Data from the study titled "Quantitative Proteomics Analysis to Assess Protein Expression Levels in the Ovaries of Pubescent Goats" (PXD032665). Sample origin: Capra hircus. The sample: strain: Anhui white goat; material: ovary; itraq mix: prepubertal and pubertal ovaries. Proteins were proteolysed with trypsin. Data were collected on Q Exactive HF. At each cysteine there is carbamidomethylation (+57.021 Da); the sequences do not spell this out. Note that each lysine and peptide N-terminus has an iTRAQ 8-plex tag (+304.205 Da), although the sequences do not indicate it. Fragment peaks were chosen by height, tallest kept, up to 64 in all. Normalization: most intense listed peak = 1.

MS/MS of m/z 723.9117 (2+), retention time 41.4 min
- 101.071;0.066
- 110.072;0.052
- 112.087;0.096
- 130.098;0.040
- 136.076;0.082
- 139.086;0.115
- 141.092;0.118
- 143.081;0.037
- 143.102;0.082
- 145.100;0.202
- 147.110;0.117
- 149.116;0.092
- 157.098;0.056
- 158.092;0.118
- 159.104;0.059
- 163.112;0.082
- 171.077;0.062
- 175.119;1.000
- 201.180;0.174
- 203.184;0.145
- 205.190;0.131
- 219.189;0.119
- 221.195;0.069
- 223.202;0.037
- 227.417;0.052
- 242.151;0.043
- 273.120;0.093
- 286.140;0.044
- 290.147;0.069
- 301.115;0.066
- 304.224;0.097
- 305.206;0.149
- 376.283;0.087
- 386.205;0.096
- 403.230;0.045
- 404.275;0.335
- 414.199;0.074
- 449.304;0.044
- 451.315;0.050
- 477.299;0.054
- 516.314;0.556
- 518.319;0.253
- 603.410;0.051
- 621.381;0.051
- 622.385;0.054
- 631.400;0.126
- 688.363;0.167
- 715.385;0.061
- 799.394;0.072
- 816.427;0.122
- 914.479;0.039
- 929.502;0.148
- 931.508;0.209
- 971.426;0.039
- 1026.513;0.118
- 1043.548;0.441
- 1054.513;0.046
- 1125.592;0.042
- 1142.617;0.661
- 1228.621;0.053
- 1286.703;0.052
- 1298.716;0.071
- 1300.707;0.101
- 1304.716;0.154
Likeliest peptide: VNLQGDILDR - confident
Mods: only the fixed ones
Theoretical neutral mass: 1445.8145 Da
Precursor mass error: -3.9 ppm
Source protein: Alpha-adducin (A0A8C2RPZ3)
Protein positions: 152-161
Species: Capra hircus
Matched peaks:
101.071	immonium Q
112.087	immonium R-NH3
158.092	y1-NH3
175.119	y1
242.151	int(LQ)
273.120	y2-NH3
286.140	int(GDI)
290.147	y2
301.115	int(QGD)
376.283	a1
386.205	y3-NH3
403.230	y3
404.275	b1
414.199	int(LQGD)
516.314	y4
518.319	b2
603.410	a3
631.400	b3
688.363	y6
799.394	y7-NH3
816.427	y7
914.479	b6-NH3
929.502	y8
931.508	b6
1026.513	y9-NH3
1043.548	y9